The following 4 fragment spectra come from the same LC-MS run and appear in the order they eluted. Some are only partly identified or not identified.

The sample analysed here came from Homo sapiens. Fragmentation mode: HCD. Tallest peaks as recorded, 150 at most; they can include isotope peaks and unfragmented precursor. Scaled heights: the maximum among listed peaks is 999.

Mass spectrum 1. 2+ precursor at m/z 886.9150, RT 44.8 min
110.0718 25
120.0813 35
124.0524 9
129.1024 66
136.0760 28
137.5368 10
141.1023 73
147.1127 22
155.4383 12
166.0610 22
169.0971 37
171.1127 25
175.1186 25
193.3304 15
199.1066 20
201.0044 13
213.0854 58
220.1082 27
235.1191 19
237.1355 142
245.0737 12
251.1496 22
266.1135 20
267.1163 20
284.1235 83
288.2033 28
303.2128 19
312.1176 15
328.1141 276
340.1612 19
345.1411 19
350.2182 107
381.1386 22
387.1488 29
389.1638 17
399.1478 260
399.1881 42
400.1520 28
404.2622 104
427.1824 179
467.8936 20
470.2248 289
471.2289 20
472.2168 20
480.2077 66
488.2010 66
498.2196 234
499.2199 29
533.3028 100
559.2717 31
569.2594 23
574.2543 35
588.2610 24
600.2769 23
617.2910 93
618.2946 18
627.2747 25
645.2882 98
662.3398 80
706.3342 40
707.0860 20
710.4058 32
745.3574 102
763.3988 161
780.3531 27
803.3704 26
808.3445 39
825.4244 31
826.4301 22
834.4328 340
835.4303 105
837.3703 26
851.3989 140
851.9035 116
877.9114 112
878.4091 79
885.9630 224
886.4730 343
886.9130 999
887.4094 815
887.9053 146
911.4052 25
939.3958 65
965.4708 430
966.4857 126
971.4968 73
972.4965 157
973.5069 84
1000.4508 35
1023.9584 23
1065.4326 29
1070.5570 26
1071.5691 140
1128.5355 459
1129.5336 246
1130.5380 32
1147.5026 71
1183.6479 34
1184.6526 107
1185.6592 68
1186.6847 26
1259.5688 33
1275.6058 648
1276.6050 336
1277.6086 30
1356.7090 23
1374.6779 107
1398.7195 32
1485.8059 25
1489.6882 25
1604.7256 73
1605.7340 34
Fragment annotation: y1 +K (147.1127), y2 +R (303.2128), y3 +T (404.2622), y4 +E (533.3028), y5 +E (662.3398), y6 +T (763.3988), y7 +A (834.4328), y8 +M (965.4708), y9 +Y (1128.5355), y10 +F (1275.6058), y11 +V (1374.6779), y12 +D (1489.6882), y12^2 (745.3574), y13 +D (1604.7256), y14^2 +P (851.3989), b2 +AP (169.0971), b3 +D (284.1235), b4 +D (399.1478), b5 +V (498.2196), b6 +F (645.2882), b7 +Y (808.3445), b8 +M (939.3958), y1-H2O (129.1024), b3-H2O (266.1135), b4-H2O (381.1386), b5-H2O (480.2077), b6-H2O (627.2747), a2 (141.1023), a5 (470.2248), a6 (617.2910), a7 (780.3531), precursor-H2O^2 (877.9114), precursor^2 (886.9130), PD internal (213.0854), PDD internal (328.1141), PDDV internal (427.1824), PDDVF internal (574.2543), imm F (120.0813), imm Y (136.0760), b4 M+1 (400.1520), a5 M+1 (471.2289), b5 M+1 (499.2199), a6 M+1 (618.2946), y7 M+1 (835.4303), y14^2 M+1 (851.9035), precursor-H2O^2 M+1 (878.4091), precursor^2 M+1 (887.4094), precursor^2 M+2 (887.9053), y9 M+1 (1129.5336), y9 M+2 (1130.5380), y10 M+1 (1276.6050), y10 M+2 (1277.6086), y13 M+1 (1605.7340)
Top hit: APDDVFYMATEETRK - very high
Precursor mass error: +3.8 ppm
Cleavages seen: 14 of 14
Organism: Homo sapiens

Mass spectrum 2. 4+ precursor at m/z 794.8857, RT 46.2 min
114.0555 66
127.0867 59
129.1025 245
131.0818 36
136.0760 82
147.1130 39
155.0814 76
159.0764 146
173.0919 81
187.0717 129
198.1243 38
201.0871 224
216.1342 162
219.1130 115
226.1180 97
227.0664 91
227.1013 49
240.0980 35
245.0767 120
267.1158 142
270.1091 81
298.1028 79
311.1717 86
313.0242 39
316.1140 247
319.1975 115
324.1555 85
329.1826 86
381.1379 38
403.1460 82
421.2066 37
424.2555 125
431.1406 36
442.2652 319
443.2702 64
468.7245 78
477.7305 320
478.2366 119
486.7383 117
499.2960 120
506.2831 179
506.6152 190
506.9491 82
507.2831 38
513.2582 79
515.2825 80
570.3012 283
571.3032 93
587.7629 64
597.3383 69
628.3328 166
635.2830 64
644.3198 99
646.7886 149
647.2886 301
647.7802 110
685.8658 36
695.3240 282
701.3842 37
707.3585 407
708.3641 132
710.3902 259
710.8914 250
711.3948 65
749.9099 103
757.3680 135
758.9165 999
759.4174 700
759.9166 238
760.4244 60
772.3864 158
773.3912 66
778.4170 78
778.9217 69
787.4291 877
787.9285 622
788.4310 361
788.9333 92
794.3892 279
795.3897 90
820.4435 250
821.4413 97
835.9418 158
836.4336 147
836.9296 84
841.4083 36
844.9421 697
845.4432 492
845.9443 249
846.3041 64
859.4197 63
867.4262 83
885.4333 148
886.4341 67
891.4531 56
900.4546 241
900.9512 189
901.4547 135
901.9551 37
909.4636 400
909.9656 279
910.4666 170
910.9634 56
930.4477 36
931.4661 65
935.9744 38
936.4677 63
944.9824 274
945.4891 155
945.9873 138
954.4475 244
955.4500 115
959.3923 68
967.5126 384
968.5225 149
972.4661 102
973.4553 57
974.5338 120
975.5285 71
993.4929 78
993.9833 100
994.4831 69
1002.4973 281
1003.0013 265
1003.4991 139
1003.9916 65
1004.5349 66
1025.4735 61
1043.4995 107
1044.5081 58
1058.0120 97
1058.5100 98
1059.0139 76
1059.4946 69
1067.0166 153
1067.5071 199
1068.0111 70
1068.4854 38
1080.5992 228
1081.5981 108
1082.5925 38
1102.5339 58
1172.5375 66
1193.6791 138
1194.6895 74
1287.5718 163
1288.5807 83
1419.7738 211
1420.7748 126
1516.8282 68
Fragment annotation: y1 +K (147.1130), y3 +TA (319.1975), y6 +GGH (570.3012), y7 +H (707.3585), y8 +I (820.4435), y9 +F (967.5126), y10 +L (1080.5992), y11 +L (1193.6791), y11^2 (597.3383), y13 +PE (1419.7738), y13^2 (710.3902), y14 +P (1516.8282), y14^2 (758.9165), y14^3 (506.2831), y15^2 +G (787.4291), y16^2 +D (844.9421), y17^2 +E (909.4636), y18^2 +A (944.9824), y19^2 +D (1002.4973), y20^2 +E (1067.0166), y21^2 +A (1102.5339), y1-H2O (129.1025), y13-H2O^2 (701.3842), y14-H2O^2 (749.9099), y15-H2O^2 (778.4170), y16-H2O^2 (835.9418), y17-H2O^2 (900.4546), y18-H2O^2 (935.9744), y18-NH3^2 (936.4677), y19-H2O^2 (993.4929), y20-H2O^2 (1058.0120), GP-CO internal (127.0867), SA-CO internal (131.0818), GP internal (155.0814), SA internal (159.0764), TA internal (173.0919), GE internal (187.0717), SK-H2O internal (198.1243), AE internal (201.0871), SK internal (216.1342), ED-H2O internal (227.0664), PE internal (227.1013), ED internal (245.0767), DGP internal (270.1091), GEE-H2O internal (298.1028), GEE internal (316.1140), PPE internal (324.1555), SAED internal (403.1460), DAED internal (431.1406), y14^3 M+1 (506.6152), y14^3 M+2 (506.9491), y14^3 M+3 (507.2831), y6 M+1 (571.3032), y7 M+1 (708.3641), y13^2 M+1 (710.8914), y13^2 M+2 (711.3948), y14^2 M+1 (759.4174), y14^2 M+2 (759.9166), y14^2 M+3 (760.4244), y15-H2O^2 M+1 (778.9217), y15^2 M+1 (787.9285), y15^2 M+2 (788.4310), y15^2 M+3 (788.9333), y8 M+1 (821.4413), y16^2 M+1 (845.4432), y16^2 M+2 (845.9443), y17-H2O^2 M+1 (900.9512), y17-H2O^2 M+2 (901.4547), y17-H2O^2 M+3 (901.9551), y17^2 M+1 (909.9656), y17^2 M+2 (910.4666), y17^2 M+3 (910.9634), y18^2 M+1 (945.4891), y18^2 M+2 (945.9873), y9 M+1 (968.5225), y19^2 M+1 (1003.0013), y19^2 M+2 (1003.4991), y20-H2O^2 M+1 (1058.5100), y20-H2O^2 M+2 (1059.0139), y10 M+1 (1081.5981), y10 M+2 (1082.5925), y11 M+1 (1194.6895), y13 M+1 (1420.7748)
Top hit: LSKIGEEQ[Deamidated]SAEDAEDGPPELLFIHGGHTAK - low; or LSKIGEEQSAEDAEDGPPELLFIHGGHTAK with an M+1 precursor - very low
Organism: Homo sapiens

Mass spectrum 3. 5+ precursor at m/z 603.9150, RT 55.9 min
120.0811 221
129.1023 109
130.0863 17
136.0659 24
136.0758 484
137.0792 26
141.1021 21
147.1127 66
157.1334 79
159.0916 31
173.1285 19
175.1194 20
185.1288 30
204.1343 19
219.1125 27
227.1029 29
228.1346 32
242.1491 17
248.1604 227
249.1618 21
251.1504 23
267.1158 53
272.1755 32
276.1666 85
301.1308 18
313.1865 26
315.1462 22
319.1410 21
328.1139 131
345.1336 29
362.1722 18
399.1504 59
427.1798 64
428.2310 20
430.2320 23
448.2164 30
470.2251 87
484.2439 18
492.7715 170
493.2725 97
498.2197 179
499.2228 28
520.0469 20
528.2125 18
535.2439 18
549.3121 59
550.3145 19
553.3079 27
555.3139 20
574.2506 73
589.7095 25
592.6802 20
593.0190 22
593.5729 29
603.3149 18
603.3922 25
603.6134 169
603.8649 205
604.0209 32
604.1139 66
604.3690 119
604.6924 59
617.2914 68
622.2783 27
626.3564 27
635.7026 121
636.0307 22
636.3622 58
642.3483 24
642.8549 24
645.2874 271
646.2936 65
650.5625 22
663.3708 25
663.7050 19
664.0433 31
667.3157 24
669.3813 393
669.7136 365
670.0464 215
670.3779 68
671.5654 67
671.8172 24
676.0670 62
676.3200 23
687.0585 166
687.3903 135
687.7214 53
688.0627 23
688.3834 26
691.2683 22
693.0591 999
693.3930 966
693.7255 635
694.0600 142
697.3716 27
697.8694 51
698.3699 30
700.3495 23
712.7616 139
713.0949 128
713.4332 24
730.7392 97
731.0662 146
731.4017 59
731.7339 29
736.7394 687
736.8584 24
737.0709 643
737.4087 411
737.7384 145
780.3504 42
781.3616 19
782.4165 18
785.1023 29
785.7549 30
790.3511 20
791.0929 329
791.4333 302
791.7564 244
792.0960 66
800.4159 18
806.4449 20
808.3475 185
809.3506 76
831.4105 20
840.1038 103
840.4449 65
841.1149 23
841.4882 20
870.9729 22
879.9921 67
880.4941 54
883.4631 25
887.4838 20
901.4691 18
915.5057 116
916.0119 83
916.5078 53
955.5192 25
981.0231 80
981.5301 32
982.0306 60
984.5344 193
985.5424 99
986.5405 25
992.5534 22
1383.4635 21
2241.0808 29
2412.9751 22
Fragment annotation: y1 +K (147.1127), y2 +T (248.1604), y9 (992.5534), y15^3 (592.6802), y16^3 +E (635.7026), y17^3 +T (669.3813), y18^3 +A (693.0591), y19^3 +M (736.7394), y20^3 +Y (791.0929), y25^5 (589.7095), b4 (399.1504), b5 +V (498.2197), b6 +F (645.2874), b7 +Y (808.3475), y1-H2O (129.1023), y1-NH3 (130.0863), a2 (141.1021), a5 (470.2251), a6 (617.2914), a7 (780.3504), PDD internal (328.1139), DVF internal (362.1722), PDDV internal (427.1798), PDDVF internal (574.2506), imm F (120.0811), imm Y (136.0758), imm Y M+1 (137.0792), y2 M+1 (249.1618), b5 M+1 (499.2228), y15^3 M+1 (593.0190), b6 M+1 (646.2936), y17^3 M+1 (669.7136), y17^3 M+2 (670.0464), y17^3 M+3 (670.3779), y18^3 M+1 (693.3930), y18^3 M+2 (693.7255), y18^3 M+3 (694.0600), y19^3 M+1 (737.0709), y19^3 M+2 (737.4087), y19^3 M+3 (737.7384), y20^3 M+1 (791.4333), b7 M+1 (809.3506)
Top hit: APDDVFYMATEETRKIRKLLSSSETK - high
Precursor mass error: +0.1 ppm
Cleavages seen: 12 of 25
Organism: Homo sapiens

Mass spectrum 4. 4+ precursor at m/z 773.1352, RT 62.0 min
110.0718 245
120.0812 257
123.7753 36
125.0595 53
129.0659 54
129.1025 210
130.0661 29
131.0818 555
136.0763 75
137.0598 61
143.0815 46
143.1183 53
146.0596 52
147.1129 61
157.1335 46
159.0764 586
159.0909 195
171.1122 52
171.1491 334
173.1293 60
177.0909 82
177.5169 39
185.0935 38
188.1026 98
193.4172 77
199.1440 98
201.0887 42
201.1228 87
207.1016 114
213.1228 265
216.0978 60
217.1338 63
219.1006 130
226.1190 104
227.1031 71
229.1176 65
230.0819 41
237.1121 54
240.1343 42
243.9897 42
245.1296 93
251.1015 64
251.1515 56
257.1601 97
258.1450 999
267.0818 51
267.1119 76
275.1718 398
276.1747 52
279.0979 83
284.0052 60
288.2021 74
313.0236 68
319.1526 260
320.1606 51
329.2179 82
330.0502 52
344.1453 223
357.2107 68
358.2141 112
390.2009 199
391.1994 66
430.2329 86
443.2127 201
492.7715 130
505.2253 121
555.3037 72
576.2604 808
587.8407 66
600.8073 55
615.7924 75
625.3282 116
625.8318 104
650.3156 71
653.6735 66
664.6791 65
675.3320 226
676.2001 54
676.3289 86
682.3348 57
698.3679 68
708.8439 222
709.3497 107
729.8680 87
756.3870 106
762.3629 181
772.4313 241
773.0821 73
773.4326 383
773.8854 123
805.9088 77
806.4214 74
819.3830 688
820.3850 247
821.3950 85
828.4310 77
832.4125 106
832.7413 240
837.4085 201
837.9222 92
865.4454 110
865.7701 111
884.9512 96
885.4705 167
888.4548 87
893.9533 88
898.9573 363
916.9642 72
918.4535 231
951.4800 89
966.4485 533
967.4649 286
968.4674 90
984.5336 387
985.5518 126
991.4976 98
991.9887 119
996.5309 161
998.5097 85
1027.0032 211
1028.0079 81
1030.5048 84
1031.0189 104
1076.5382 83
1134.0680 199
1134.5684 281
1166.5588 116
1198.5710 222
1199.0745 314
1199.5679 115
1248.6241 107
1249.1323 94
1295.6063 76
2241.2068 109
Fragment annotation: y1 +K (147.1129), y2 +Q (275.1718), y3 +D (390.2009), y4 +D (505.2253), y5 +A (576.2604), y6 +V (675.3320), y7 +S (762.3629), y8 +G (819.3830), y9 +F (966.4485), y11 +SL (1166.5588), y12 +E (1295.6063), y17^2 (991.4976), y18^2 +A (1027.0032), y19^2 +V (1076.5382), y20^2 +D (1134.0680), y20^3 (756.3870), y21^2 +E (1198.5710), y22^3 +V (832.4125), y23^3 +V (865.4454), b2 +[Acetyl]-TG (201.0887), y1-H2O (129.1025), y2-H2O (257.1601), y2-NH3 (258.1450), b23-H2O^2 (1248.6241), precursor^3 (1030.5048), VED internal (344.1453), SAVV internal (357.2107), FGSV internal (391.1994), VVED internal (443.2127), imm H (110.0718), imm F (120.0812), imm W (159.0909), y2 M+1 (276.1747), y8 M+1 (820.3850), y8 M+2 (821.3950), y22^3 M+1 (832.7413), y20^2 M+1 (1134.5684), y21^2 M+1 (1199.0745), y21^2 M+2 (1199.5679), b23-H2O^2 M+1 (1249.1323)
Top hit: [Acetyl]-TGHSAVVEDVAWHLLHESLFGSVADDQK - high
Precursor mass error: +7.3 ppm
Cleavages seen: 19 of 27
Organism: Homo sapiens